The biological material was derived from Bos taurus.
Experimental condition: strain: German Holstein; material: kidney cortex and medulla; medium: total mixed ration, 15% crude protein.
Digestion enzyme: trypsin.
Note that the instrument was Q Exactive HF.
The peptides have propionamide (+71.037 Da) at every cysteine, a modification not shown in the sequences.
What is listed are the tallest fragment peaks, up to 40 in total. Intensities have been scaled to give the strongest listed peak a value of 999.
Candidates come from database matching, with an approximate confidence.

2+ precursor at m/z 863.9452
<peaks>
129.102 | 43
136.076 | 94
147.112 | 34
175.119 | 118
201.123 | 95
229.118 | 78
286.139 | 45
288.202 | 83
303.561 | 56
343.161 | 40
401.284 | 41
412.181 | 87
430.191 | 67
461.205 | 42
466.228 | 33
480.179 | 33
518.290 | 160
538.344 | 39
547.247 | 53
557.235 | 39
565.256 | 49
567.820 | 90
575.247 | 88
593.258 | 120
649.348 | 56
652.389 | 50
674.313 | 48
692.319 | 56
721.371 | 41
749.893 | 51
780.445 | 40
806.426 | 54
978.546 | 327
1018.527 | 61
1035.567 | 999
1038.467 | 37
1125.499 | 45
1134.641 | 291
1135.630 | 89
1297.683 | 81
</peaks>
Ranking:
- DLGGSYVGPTQNHILR (firm)
Mods: none; Formula: C75H119N23O24; Calculated mass: 1725.8798 Da; Bond coverage: 14 of 15; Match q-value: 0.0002; Source protein: Amine oxidase [flavin-containing] B (MAOB, P56560); Residues: 55-70; Taxon: Bos taurus; Termini: one end was not made by the enzyme
Labelled peaks:
1035.567	y9
978.546	y8
1134.641	y10
518.290	y9++
593.258	b6
175.119	y1
201.123	a2
136.076	Y immonium
567.820	y10++
575.247	b6-H2O
412.181	b5-H2O
288.202	y2
1297.683	y11
229.118	b2
430.191	b5
1018.527	y9-NH3
692.319	b7
649.348	y11++
806.426	y15++
749.893	y14++
652.389	y5
565.256	a6
674.313	b7-H2O
286.139	b3
401.284	y3
721.371	y13++
343.161	b4
780.445	y6
538.344	y4